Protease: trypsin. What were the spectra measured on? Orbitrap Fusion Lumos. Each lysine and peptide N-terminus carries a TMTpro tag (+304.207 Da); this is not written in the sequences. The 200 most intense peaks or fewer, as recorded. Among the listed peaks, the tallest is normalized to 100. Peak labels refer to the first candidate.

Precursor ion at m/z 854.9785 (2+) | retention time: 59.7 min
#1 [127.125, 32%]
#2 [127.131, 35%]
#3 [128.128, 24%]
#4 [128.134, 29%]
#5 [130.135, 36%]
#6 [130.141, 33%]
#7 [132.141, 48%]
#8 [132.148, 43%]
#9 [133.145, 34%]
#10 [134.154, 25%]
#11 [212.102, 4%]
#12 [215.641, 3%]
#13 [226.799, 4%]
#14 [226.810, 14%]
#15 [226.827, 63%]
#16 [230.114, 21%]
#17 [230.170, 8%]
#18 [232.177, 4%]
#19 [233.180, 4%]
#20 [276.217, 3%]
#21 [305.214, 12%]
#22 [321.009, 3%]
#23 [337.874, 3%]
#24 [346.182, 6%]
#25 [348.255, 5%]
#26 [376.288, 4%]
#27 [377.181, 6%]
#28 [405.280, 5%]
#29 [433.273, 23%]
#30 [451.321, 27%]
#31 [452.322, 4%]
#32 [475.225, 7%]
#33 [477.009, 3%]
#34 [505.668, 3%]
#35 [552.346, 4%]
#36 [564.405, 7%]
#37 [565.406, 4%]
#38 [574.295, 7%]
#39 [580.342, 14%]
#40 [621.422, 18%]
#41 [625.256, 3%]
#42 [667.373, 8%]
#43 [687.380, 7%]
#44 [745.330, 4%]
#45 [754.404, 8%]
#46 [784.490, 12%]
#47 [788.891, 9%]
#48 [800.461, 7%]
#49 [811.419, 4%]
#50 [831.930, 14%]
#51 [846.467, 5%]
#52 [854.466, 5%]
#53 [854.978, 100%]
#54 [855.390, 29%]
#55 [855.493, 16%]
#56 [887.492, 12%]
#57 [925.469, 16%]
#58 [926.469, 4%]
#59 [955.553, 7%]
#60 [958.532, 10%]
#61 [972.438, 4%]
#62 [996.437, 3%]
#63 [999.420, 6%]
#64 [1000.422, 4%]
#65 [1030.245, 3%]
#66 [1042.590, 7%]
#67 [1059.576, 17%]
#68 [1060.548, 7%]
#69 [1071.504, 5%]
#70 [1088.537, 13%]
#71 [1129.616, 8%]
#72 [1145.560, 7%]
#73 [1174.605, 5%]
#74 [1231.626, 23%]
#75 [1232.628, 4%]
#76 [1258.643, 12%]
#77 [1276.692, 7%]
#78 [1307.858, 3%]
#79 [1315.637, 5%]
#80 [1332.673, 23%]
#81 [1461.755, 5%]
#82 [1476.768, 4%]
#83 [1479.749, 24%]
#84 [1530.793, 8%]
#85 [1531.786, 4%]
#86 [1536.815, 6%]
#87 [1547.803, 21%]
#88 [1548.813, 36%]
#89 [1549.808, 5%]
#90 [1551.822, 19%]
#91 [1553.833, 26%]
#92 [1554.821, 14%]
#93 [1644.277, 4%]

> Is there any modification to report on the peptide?
No.

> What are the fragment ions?
- 451.321: y1 +K
- 564.405: y2 +L
- 621.422: y3 +G
- 784.490: y4 +Y
- 955.553: y6 +GN
- 1042.590: y7 +S
- 1129.616: y8 +S
- 1276.692: y9 +F
- 433.273: b1 +Q
- 580.342: b2 +F
- 667.373: b3 +S
- 754.404: b4 +S
- 811.419: b5 +G
- 925.469: b6 +N
- 1088.537: b7 +Y
- 1145.560: b8 +G
- 1258.643: b9 +L
- 1071.504: b7-NH3
- 405.280: a1
- 552.346: a2
- 846.467: p-NH3++
- 854.978: p++
- 305.214: cleaved tag
- 127.125: reporter ion
- 127.131: reporter ion
- 128.128: reporter ion
- 128.134: reporter ion
- 130.135: reporter ion
- 130.141: reporter ion
- 132.141: reporter ion
- 132.148: reporter ion
- 133.145: reporter ion
- 134.154: reporter ion
- 452.322: y1 isotope
- 565.406: y2 isotope
- 926.469: b6 isotope

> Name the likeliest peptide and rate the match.
QFSSGNYGLK
How sure: 99%
Could also be: none

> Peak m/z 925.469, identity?
The ion observed at m/z 925.469 is b6. It represents the first 6 residues (QFSSGN), charge 1+.

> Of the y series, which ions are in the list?
y1, y2, y3, y4, y6, y7, y8 and y9.